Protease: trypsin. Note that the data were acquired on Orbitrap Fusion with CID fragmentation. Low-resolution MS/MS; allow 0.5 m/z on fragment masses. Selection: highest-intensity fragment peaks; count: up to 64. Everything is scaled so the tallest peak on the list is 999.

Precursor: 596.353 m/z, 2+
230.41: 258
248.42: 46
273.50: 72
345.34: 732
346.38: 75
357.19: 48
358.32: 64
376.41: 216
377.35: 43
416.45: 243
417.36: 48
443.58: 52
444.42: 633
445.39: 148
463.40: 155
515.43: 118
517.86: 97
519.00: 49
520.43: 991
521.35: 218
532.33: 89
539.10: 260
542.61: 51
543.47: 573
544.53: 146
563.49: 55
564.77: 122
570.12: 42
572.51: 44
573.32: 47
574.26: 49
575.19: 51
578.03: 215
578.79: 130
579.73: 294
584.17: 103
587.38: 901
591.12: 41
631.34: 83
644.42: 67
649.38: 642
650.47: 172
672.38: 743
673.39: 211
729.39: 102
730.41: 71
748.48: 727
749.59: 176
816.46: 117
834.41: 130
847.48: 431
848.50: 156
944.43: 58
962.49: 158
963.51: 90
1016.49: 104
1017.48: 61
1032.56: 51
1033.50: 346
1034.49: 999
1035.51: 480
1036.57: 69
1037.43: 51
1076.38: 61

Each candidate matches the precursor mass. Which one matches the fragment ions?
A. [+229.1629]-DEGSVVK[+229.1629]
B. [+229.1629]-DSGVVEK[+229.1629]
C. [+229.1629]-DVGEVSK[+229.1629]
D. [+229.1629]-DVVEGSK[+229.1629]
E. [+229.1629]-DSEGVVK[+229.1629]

Choose D, [+229.1629]-DVVEGSK[+229.1629]. A count of matched b and y ions gives 5 for A, 4 for B, 9 for C, 12 for D and 6 for E.

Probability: 99%
Annotation:
- 376.41: y1
- 463.40: y2
- 520.43: y3
- 649.38: y4
- 748.48: y5
- 847.48: y6
- 345.34: b1
- 444.42: b2
- 543.47: b3
- 672.38: b4
- 729.39: b5
- 816.46: b6
- 358.32: y1-H2O
- 416.45: a2
- 515.43: a3
- 644.42: a4
- 587.38: prec-H2O^2
- 377.35: y1+i
- 445.39: b2+i
- 521.35: y3+i
- 544.53: b3+i
- 650.47: y4+i
- 673.39: b4+i
- 749.59: y5+i
- 848.50: y6+i